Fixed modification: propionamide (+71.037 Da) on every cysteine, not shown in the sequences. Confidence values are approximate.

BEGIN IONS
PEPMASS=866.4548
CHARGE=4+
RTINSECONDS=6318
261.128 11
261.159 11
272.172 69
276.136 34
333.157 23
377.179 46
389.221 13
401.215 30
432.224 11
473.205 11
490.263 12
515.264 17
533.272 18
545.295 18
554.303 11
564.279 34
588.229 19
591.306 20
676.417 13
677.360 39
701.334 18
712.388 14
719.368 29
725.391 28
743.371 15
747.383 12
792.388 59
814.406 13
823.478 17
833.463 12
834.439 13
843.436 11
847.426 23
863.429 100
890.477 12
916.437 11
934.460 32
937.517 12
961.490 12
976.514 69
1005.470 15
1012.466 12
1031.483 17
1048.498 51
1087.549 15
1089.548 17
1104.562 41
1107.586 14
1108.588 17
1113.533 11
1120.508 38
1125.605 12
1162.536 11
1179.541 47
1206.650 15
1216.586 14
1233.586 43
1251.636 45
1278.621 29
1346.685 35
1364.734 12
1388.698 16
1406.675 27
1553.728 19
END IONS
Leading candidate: VLHIVNFNTSVQALM[Oxidation]LLFQVMNSQQTISDR (almost certain, 99%)
Mods: oxidation on M15
Formula: C152H248N42O46S2
Error: +2.9 ppm
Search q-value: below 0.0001
Measured neutral mass: 3461.790 Da
Order taken from the database: V1-N6, T9-S10, V11-A13, L14-L17, S28-R30
Labelled peaks:
1048.50  y9
1179.54  y10
377.18  y3
934.46  y8
719.37  y6
1278.62  y11
1406.68  y12
847.43  y7
591.31  y5
1553.73  y13
1031.48  y9-17
823.48  b7
1108.59  b10-17
1206.65  b11-18
712.39  b13^2+
1107.59  b10-18
676.42  b6
389.22  internal LFQ
890.48  b16-17^2+
937.52  b8
1125.61  b10
490.26  y4
1162.54  y10-17
554.30  b10-18^2+
916.44  y8-18

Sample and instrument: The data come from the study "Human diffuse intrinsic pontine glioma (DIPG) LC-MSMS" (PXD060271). Sample species: Homo sapiens. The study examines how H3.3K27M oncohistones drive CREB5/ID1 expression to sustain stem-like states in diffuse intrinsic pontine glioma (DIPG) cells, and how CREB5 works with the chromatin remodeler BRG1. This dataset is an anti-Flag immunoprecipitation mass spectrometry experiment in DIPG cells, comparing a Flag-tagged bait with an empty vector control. The enzyme used for digestion was trypsin. Fragmentation was carried out by HCD, with Q Exactive HF as the instrument.